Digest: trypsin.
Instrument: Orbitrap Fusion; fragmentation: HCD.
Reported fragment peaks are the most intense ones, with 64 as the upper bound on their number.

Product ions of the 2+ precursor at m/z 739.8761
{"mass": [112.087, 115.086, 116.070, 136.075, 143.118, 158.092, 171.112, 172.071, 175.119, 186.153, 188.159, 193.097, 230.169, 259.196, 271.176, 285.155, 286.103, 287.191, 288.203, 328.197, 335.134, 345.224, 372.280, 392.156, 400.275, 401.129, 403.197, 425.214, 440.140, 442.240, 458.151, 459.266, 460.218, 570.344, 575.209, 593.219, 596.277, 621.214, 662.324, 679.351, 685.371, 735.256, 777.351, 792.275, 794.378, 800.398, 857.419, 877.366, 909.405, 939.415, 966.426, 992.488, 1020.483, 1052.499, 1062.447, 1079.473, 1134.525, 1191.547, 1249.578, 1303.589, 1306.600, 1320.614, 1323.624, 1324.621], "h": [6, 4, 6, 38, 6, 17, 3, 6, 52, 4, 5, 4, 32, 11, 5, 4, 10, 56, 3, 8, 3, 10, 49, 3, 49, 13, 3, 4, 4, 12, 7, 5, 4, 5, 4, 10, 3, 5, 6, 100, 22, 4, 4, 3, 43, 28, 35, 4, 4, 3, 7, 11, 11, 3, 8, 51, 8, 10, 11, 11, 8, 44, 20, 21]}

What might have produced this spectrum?
- (+229.16)-GLP(+15.99)GDDGYNGLR (confidence 0.90)

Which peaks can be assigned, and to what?
y6: 679.351
b1: 287.191
y1: 175.119
y10: 1079.473
b2: 400.275
a2: 372.280
y7: 794.378
immonium Y: 136.075
b7: 857.419
intact tag: 230.169
b6: 800.398
b5: 685.371
y1-NH3: 158.092
int. P(+15.99)GDD: 401.129
y4-NH3: 442.240
a1: 259.196
b8: 1020.483
a8: 992.488
y3: 345.224
b10: 1191.547
int. P(+15.99)GD: 286.103
b9: 1134.525
y10-NH3: 1062.447
y3-NH3: 328.197
y9: 966.426
int. P(+15.99)GDDG: 458.151
immonium R-NH3: 112.087
int. GL-CO: 143.118
y6-NH3: 662.324
int. NG: 172.071
y2-NH3: 271.176
b4: 570.344
y4: 459.266
int. P(+15.99)GDDGY: 621.214
y7-NH3: 777.351
y8: 909.405
int. NGL: 285.155
y2: 288.203
int. GL: 171.112
int. GYN: 335.134
int. GYNG: 392.156

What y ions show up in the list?
y1, y2, y3, y4, y6, y7, y8, y9 and y10.

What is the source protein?
Viking, isoform A (vkg, Q9VMV5), residues 504 to 515; number of other genes with the same peptide: 1.

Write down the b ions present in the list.
b1, b2, b4, b5, b6, b7, b8, b9 and b10.

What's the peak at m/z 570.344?
The peak at m/z 570.344 comes from b4, that is, the first 4 residues (GLPG), charge 1+.